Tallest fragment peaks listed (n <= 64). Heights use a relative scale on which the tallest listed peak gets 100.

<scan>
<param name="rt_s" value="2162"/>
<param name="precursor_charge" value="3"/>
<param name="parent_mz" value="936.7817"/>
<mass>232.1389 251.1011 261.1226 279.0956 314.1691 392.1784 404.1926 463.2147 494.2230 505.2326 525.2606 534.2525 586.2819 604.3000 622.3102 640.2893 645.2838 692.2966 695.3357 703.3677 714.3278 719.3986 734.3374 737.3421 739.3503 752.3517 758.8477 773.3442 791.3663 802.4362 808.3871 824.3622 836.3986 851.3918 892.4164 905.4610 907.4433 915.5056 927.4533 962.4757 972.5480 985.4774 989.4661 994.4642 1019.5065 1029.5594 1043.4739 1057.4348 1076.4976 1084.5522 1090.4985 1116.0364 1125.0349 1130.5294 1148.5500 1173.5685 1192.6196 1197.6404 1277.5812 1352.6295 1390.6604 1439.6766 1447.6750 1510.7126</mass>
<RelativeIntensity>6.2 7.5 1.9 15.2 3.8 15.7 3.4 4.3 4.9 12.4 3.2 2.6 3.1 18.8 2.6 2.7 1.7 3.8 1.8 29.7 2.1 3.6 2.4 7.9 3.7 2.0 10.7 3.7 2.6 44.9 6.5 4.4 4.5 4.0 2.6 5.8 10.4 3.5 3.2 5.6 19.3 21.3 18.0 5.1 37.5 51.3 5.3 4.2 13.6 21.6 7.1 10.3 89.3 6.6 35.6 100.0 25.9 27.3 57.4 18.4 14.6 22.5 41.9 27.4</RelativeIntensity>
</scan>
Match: DYLAPPPSDKDVASC[Carbamidomethyl]YGGIVVVSADGR (confidence 99%)
Modified residues: carbamidomethylation on C15; Molecular formula: C122H190N32O42S; Calculated mass: 2807.3436 Da; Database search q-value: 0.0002; Protein: Uncharacterized protein (PPAR00522_LOCUS2687, A0A7S0YAU0); Residues: 170-196; Neutral mass: 2807.323 Da; Residues the ladder does not order: D1-Y2, P6-V12, S14-C15, G18-I19, S23-D25, G26-R27
Peak identities: 232.1389 [y(2)]; 251.1011 [a(2)]; 279.0956 [b(2)]; 392.1784 [b(3)]; 463.2147 [b(4)]; 494.2230 [int. PPPSD]; 505.2326 [y(5)]; 525.2606 [int. PPSDK]; 534.2525 [b(10)-NH3²⁺]; 604.3000 [y(6)]; 622.3102 [int. PPPSDK]; 640.2893 [int. PPSDKD]; 703.3677 [y(7)]; 802.4362 [y(8)]; 972.5480 [y(10)]; 1029.5594 [y(11)]; 1116.0364 [y(22)-H2O²⁺]; 1125.0349 [y(22)²⁺]; 1173.5685 [y(23)²⁺]; 1192.6196 [y(12)]; 1352.6295 [b(13)-NH3]; 1439.6766 [y(14)]; 1510.7126 [y(15)]

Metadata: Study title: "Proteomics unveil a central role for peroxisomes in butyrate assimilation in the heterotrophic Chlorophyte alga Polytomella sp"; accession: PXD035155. Sample: Polytomella sp. SAG 198.80. Sample details: strain: SAG 198.80; material: cells; medium: HAP medium with acetate (1 gC/L); time: exponential growth phase. The proteins were cleaved with trypsin. Instrument: Q Exactive HF.